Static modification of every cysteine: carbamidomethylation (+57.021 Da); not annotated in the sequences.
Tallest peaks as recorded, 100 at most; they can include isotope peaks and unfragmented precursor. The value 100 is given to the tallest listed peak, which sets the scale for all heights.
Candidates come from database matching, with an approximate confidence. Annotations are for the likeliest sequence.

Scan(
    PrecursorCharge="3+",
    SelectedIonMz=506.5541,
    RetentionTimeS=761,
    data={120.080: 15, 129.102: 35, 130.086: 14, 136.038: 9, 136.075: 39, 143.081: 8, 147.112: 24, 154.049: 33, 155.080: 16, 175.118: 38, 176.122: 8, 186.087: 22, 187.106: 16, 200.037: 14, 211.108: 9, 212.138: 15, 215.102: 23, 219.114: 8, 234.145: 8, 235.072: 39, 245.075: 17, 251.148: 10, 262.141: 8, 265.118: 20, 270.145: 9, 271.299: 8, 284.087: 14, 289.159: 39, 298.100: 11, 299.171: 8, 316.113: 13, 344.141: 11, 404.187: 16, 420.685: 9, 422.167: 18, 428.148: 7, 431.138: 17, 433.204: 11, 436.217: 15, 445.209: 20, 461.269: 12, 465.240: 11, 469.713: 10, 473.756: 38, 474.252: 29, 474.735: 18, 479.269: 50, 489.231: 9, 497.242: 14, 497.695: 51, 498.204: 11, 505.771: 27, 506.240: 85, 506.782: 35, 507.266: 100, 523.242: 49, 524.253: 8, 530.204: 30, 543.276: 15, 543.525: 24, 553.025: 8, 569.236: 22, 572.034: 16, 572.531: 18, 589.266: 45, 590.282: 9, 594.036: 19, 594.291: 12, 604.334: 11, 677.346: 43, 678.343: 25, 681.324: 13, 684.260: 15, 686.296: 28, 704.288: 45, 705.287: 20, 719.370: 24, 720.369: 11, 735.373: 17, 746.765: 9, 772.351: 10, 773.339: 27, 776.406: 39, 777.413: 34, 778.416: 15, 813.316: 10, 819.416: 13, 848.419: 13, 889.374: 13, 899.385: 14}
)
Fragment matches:
y1: 175.118
y1 iso1: 176.122
a2: 187.106
b2: 215.102
y2: 289.159
b3: 344.141
y3: 404.187
b5: 530.204
y5: 589.266
b7: 686.296
y6: 704.288
y6 iso1: 705.287
y8: 889.374
Proposed sequence: VDEADVGQDGQDNR
Est. probability: 99%
Lower-ranked matches: none found
Mods: none | Calculated mass: 1516.6390 Da | Bond coverage: 10 of 13 | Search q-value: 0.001 | Source protein: Regulator of chromosome condensation (ran-3, Q18211) | Taxon: Caenorhabditis elegans | Observed mass: 1516.640 Da | Residues whose order the peaks leave open: V1-D2, A4-D5, G10-Q11

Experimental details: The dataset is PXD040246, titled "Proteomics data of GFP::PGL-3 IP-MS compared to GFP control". The analysed material came from Caenorhabditis elegans. Experimental condition: material: embryos; treatment: heat stress (26 °C); extract: GFP-Trap immunoprecipitation. The proteins were cleaved with trypsin. MS/MS on Orbitrap Exploris 480, fragmentation by HCD.